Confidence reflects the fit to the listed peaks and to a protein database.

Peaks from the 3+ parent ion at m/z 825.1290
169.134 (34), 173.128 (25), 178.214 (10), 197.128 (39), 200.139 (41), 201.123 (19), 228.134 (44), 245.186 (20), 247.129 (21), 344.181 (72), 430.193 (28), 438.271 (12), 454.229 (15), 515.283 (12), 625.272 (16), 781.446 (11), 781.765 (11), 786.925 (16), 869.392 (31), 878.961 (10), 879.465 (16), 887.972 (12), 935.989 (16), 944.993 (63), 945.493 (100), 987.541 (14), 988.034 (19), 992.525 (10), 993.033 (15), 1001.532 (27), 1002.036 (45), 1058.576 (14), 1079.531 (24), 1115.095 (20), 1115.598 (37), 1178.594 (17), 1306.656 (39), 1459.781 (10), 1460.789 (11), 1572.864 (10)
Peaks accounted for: [(245.186, "y2"), (201.123, "b2"), (430.193, "b4"), (786.925, "b14++"), (887.972, "b16++"), (944.993, "b17++"), (1001.532, "b18++"), (1115.095, "b20++"), (878.961, "b16-H2O++"), (879.465, "b16-NH3++"), (935.989, "b17-H2O++"), (992.525, "b18-H2O++"), (993.033, "b18-NH3++"), (173.128, "a2"), (945.493, "b17++ 13C"), (1002.036, "b18++ 13C"), (1115.598, "b20++ 13C")]
Proposed sequence: SLNDITAKERFSPLTTNLINLL - 0.90
PTMs: none; Precursor mass error: +2.6 ppm; Bond coverage: 7 of 21; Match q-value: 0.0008; Species: Homo sapiens; Neutral mass: 2472.365 Da

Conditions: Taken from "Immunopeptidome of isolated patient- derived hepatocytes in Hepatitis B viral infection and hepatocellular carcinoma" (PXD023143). The sample analysed here came from Homo sapiens. Conditions of this sample: extract: HLA-I bound peptides (immunoprecipitation). The samples were not digested with a protease. These are HCD spectra acquired on Orbitrap Fusion Lumos.